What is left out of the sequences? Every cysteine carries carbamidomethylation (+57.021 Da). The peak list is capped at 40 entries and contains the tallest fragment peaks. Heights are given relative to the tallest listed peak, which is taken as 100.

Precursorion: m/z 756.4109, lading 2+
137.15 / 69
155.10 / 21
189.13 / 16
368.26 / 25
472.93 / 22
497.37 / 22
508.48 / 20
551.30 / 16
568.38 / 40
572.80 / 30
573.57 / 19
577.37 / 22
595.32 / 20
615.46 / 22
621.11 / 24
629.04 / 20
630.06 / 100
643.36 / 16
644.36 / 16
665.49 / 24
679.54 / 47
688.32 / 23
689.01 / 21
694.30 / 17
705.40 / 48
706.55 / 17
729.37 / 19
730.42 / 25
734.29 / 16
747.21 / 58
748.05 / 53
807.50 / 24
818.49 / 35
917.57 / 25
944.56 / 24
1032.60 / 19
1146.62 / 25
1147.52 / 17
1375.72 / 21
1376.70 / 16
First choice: K(+8.01)TQNDVLHAENVK(+8.01), 99%
Formula: C51[13C]12H106N16[15N]4O22 | Mass error: -0.1 ppm | Intensity explained: 74% | Bond coverage: 11 of 12 | Source protein: Radixin (RDX, P35241) | Residues: 544-556 | Precursor neutral mass: 1510.807 Da | Residues whose order the peaks leave open: T2-Q3
Peak identities: 155.10 [y1], 368.26 [y3], 497.37 [y4], 568.38 [y5], 705.40 [y6], 818.49 [y7], 917.57 [y8], 1032.60 [y9], 1146.62 [y10], 1375.72 [y12], 595.32 [b5], 694.30 [b6], 807.50 [b7], 944.56 [b8], 472.93 [b8^2], 572.80 [b10^2], 630.06 [b11^2], 137.15 [y1-H2O], 551.30 [y5-NH3], 629.04 [y11-H2O^2], 577.37 [b5-H2O], 679.54 [b12^2 or y12-H2O^2], 688.32 [y12^2 or y6-NH3], 747.21 [precursor-H2O^2], 706.55 [y6 13C], 1147.52 [y10 13C], 1376.70 [y12 13C]

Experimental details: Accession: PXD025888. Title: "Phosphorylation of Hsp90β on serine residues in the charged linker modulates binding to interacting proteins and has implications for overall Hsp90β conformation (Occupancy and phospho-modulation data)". This sample is of Homo sapiens origin. The instrument in this experiment was Orbitrap Fusion. Fragment m/z values are accurate only to about 0.5.